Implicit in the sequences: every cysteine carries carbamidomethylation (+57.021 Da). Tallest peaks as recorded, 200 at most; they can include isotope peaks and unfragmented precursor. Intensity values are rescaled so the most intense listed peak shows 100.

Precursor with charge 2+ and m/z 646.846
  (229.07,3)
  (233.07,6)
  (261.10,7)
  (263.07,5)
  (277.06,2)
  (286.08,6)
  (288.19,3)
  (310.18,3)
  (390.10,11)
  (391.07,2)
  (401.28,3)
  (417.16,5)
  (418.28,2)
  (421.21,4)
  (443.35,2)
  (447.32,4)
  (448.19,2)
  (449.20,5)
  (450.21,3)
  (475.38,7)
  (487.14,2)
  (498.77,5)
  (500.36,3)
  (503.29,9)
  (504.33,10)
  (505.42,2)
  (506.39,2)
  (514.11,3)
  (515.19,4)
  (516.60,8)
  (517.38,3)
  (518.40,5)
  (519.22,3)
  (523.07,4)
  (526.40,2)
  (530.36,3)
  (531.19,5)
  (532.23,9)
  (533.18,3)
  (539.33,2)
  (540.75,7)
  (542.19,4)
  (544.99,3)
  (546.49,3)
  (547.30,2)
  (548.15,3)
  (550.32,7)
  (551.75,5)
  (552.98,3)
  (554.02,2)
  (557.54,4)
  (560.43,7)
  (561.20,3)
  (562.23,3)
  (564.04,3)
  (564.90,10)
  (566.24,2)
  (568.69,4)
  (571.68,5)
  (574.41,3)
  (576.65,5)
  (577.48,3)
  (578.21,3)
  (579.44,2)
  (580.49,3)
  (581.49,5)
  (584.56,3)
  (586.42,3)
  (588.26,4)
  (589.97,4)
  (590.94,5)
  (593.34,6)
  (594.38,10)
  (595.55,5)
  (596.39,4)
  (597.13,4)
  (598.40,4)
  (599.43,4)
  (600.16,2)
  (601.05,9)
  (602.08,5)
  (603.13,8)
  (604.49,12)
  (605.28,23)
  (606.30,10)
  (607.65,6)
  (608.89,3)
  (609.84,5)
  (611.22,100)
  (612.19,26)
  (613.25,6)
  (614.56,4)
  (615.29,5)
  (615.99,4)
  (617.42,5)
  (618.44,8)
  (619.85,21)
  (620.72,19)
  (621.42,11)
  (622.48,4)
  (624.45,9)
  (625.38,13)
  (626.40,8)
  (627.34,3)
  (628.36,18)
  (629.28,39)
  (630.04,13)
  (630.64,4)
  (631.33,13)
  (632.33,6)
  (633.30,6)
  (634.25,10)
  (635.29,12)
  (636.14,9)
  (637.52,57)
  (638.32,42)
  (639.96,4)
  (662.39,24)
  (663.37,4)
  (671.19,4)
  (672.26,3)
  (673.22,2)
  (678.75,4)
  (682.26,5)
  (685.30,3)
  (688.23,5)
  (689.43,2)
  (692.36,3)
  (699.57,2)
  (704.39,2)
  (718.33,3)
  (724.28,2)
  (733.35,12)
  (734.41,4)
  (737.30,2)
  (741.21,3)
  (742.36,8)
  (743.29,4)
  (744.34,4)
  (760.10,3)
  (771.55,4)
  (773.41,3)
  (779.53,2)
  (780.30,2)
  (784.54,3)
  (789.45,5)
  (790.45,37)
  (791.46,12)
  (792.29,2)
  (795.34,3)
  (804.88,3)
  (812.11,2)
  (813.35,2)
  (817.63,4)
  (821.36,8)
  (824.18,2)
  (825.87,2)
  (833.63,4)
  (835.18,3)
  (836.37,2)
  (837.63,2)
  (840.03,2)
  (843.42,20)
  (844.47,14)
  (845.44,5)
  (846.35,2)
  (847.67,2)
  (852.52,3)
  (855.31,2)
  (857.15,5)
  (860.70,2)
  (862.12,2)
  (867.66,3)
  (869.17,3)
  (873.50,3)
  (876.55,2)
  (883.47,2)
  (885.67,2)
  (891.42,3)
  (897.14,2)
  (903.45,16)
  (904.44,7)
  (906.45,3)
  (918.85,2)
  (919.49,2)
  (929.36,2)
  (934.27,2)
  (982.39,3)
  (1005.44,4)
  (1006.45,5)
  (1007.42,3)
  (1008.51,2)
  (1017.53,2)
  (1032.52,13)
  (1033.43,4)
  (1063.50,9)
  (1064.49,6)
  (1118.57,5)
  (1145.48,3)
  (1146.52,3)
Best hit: LFEIGAGTSEIR
Estimated probability: 99%
Elemental formula: C57H93N15O19
Monoisotopic mass: 1291.6772 Da
Cleavages seen: 9 of 11
Neutral mass: 1291.677 Da
Order not fixed by the main ion series: L1-F2, S9-E10
Explained peaks: y2 (288.19) | y4 (504.33) | y5 (605.28) | y6 (662.39) | y7 (733.35) | y8 (790.45) | y9 (903.45) | y10 (1032.52) | b2 (261.10) | b3 (390.10) | b4 (503.29) | b6 (631.33) | b8 (789.45) | b10 (1005.44) | b11 (1118.57) | a5 (532.23) | p-H2O 2+ (637.52) | b3 M+1 (391.07) | y4 M+1 (505.42) | y5 M+1 (606.30) | b6 M+1 (632.33) | y6 M+1 (663.37) | y7 M+1 (734.41) | y8 M+1 (791.46) | y9 M+1 (904.44) | y10 M+1 (1033.43)

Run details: Proteins were subjected to digestion with trypsin. Fragmentation type: CID. Expect fragment mass errors of up to 0.5 m/z.